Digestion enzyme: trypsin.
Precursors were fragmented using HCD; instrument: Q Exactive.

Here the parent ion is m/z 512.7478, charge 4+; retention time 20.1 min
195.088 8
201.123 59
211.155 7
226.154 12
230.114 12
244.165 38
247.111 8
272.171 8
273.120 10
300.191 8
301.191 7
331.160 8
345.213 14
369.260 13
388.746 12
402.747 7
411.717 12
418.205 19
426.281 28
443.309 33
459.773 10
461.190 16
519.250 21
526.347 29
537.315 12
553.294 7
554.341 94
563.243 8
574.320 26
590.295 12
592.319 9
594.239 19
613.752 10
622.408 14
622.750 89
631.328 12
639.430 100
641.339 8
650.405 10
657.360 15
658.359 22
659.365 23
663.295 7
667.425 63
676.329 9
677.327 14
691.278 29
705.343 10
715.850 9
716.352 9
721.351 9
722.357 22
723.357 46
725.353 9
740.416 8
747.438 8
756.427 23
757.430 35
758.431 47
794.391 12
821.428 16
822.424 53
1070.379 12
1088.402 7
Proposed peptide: unidentified
Measured neutral mass: 2046.962 Da